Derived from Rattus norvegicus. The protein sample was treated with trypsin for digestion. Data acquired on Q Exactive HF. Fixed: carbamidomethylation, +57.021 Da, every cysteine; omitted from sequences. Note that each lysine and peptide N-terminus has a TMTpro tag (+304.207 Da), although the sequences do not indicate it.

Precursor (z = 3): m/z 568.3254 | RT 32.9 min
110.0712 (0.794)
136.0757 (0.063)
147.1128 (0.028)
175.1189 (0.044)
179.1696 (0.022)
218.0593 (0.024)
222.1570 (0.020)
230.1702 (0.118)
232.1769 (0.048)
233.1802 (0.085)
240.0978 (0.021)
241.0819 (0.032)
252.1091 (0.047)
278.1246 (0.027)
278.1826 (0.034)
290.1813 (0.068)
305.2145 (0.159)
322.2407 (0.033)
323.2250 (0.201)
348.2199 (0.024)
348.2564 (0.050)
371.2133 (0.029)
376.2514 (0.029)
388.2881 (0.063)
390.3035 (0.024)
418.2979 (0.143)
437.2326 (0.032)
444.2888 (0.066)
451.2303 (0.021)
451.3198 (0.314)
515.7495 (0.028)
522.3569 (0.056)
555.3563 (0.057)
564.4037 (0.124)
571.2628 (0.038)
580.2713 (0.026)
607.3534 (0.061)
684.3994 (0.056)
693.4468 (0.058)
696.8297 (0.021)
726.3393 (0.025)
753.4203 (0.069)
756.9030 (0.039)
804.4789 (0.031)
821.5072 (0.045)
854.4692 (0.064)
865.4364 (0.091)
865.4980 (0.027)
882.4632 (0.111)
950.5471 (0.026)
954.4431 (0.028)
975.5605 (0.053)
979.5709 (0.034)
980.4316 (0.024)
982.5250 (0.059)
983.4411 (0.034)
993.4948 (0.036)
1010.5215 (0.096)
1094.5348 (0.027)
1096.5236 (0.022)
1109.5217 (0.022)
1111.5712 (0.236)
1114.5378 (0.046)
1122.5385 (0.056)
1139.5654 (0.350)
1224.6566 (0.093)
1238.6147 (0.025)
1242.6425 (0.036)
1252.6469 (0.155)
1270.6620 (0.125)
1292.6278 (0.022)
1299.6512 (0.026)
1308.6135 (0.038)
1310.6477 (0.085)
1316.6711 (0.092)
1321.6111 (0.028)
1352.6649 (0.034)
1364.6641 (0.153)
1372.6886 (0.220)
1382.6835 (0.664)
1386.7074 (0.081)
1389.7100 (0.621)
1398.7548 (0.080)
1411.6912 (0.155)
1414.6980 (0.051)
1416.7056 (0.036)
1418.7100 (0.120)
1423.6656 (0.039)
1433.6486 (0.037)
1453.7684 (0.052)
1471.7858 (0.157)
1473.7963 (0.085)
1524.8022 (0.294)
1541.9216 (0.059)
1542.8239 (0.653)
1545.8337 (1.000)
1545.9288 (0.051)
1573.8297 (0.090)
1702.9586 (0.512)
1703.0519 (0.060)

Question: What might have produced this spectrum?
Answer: RYEEQELK
Estimated confidence: 0.99
Lower-ranked matches: none found

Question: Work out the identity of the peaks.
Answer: y1 = 451.32, y2 = 564.40, y3 = 693.45, y4 = 821.51, y5 = 950.55, y7 = 1242.64, b3 = 753.42, b4 = 882.46, b5 = 1010.52, b6 = 1139.57, b7 = 1252.65, y4-NH3 = 804.48, b2-NH3 = 607.35, b4-NH3 = 865.44, b5-NH3 = 993.49, b6-NH3 = 1122.54, a4 = 854.47, a5 = 982.53, a6 = 1111.57, a7 = 1224.66, parent = 1702.96, Y immonium = 136.08, cleaved tag = 305.21

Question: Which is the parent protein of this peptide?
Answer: Zinc finger CCCH type containing 13 (Zc3h13, E9PSN4), residues 976 to 983.

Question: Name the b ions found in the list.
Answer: b3, b4, b5, b6 and b7.

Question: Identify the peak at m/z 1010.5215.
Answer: The ion at m/z 1010.5215 is b5, corresponding to the first 5 residues (RYEEQ), charge 1+.